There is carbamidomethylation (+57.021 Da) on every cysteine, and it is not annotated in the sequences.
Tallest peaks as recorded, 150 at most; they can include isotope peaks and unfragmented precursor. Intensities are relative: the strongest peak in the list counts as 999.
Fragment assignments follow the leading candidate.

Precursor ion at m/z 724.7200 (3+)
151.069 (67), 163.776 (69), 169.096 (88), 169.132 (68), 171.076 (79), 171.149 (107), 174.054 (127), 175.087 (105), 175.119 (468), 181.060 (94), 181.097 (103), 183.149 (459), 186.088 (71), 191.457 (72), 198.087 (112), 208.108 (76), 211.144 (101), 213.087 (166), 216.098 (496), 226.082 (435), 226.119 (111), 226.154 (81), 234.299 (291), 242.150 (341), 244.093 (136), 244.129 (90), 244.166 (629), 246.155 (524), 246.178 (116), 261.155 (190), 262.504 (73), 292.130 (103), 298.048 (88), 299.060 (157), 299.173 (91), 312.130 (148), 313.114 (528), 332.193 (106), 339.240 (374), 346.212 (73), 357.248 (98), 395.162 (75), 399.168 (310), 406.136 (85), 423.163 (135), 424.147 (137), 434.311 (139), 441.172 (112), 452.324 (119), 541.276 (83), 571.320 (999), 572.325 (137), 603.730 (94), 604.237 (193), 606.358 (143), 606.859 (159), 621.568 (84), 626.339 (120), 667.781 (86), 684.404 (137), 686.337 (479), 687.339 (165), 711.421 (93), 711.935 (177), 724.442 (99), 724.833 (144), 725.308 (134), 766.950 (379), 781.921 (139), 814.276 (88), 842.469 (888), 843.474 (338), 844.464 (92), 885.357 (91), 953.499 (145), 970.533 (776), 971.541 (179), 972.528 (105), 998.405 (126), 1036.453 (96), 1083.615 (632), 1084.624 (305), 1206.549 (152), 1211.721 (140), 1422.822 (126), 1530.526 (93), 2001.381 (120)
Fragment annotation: 175.119 y1 | 183.149 int. PI-CO | 186.088 int. QG | 211.144 int. PI | 216.098 a2 | 226.082 b2-H2O | 226.119 int. QP | 242.150 int. LQ | 244.093 b2 | 246.155 y2 | 292.130 int. QY | 299.173 int. LQG | 313.114 b3-H2O | 339.240 int. PIK | 441.172 b4-H2O | 452.324 int. PIKL | 571.320 y5 | 572.325 y5 iso1 | 604.237 b5-H2O | 606.358 y11^2+ | 606.859 y11^2+ iso1 | 684.404 y6 | 711.421 y13^2+ | 766.950 y14-NH3^2+ | 842.469 y8 | 843.474 y8 iso1 | 953.499 y9-NH3 | 970.533 y9 | 971.541 y9 iso1 | 1083.615 y10 | 1084.624 y10 iso1 | 1211.721 y11
Assignment: ENSQYQPIKLQGTLPVEAR isolated at M+1, probability 0.90
Modifications: none
Calculated monoisotopic mass: 2170.1382 Da
Matched intensity: 58%
Observed mass: 2171.138 Da (M+1 peak)
Order not fixed by the main ion series: E1-N2, S3-Q6, P7-I8, G12-T13, P15-E17

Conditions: The sample is from Homo sapiens. Proteolysis was carried out with trypsin. Ions fragmented via HCD.